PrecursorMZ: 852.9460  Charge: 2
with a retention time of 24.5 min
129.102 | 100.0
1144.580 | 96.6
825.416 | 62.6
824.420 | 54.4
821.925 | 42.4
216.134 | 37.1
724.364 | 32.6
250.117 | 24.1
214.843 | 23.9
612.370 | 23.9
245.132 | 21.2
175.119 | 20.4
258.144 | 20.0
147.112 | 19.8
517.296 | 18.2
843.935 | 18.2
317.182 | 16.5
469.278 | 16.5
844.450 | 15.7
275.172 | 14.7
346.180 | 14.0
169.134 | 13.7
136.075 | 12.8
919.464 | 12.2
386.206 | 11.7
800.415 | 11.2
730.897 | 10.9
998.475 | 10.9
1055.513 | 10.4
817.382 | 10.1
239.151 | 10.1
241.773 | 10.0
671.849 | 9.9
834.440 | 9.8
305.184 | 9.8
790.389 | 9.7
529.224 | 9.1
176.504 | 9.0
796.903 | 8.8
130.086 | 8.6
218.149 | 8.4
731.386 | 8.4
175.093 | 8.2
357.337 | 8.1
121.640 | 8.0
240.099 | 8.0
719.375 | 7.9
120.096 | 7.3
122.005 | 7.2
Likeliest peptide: LMTSKPQSSEVLEQK, 99%
PTMs: none | Molecular formula: C72H125N19O26S | Mass error: +0.6 ppm | Share of listed intensity explained: 42% | Bonds covered: 7 of 14 | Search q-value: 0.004 | Protein match: NADH:ubiquinone oxidoreductase subunit V3 (Ndufv3, G3V644) | Location: 237-251 | Taxon: Rattus norvegicus | Observed mass: 1703.877 Da | Order not shown by the fragments: L1-M2, S4-K5, P6-Q7, S8-V11, L12-E13
What each peak is:
147.112 y1
275.172 y2
517.296 y4
919.464 y8
1144.580 y10
730.897 y13++
245.132 b2
346.180 b3
129.102 y1-H2O
130.086 y1-NH3
258.144 y2-NH3
386.206 y3-H2O
671.849 y12-NH3++
843.935 prec-H2O++
317.182 internal TSK
529.224 internal PQSSE

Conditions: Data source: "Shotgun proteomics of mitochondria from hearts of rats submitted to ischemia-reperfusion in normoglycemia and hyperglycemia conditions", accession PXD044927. Sample origin: Rattus norvegicus. Sample conditions: material: cardiac mitochondria; treatment: ex vivo ischemia-reperfusion; medium: hyperglycemic Krebs-Henseleit buffer. The proteins underwent trypsin digestion. Data acquired on Q Exactive HF.